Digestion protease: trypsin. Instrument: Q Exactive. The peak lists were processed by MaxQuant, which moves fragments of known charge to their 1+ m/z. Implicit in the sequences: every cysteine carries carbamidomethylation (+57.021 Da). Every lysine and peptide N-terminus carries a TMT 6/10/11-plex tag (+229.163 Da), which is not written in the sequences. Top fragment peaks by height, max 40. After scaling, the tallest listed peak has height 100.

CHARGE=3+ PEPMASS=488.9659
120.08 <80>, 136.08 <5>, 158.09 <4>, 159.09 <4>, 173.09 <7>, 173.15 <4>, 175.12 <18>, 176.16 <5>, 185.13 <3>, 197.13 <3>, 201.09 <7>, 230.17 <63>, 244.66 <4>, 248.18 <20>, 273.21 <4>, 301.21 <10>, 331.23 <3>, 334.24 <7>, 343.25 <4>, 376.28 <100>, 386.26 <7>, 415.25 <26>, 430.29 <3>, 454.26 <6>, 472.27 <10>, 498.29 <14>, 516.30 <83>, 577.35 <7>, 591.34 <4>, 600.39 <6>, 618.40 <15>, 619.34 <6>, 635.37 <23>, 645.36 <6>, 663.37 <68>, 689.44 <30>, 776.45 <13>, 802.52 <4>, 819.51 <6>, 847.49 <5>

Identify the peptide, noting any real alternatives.
ANTFIAELK
Assignment confidence: 99%

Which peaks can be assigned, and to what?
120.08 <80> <immonium F>, 136.08 <5> <?>, 158.09 <4> <?>, 159.09 <4> <?>, 173.09 <7> <internal AE-CO>, 173.15 <4> <?>, 175.12 <18> <?>, 176.16 <5> <?>, 185.13 <3> <internal IA>, 197.13 <3> <?>, 201.09 <7> <internal AE>, 230.17 <63> <cleaved tag>, 244.66 <4> <?>, 248.18 <20> <?>, 273.21 <4> <a1>, 301.21 <10> <b1>, 331.23 <3> <?>, 334.24 <7> <?>, 343.25 <4> <?>, 376.28 <100> <y1>, 386.26 <7> <?>, 415.25 <26> <b2>, 430.29 <3> <?>, 454.26 <6> <?>, 472.27 <10> <?>, 498.29 <14> <b3-H2O>, 516.30 <83> <b3>, 577.35 <7> <?>, 591.34 <4> <?>, 600.39 <6> <y3-H2O>, 618.40 <15> <y3>, 619.34 <6> <?>, 635.37 <23> <a4>, 645.36 <6> <b4-H2O>, 663.37 <68> <b4>, 689.44 <30> <y4>, 776.45 <13> <b5>, 802.52 <4> <y5>, 819.51 <6> <?>, 847.49 <5> <b6>

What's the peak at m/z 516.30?
Identity of m/z 516.30: b3 - the first 3 residues (ANT), charge 1+.

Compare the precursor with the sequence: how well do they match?
+0.3 ppm, based on a calculated m/z of 488.9657.

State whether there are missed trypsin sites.
No site was missed.

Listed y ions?
y1, y3, y4 and y5.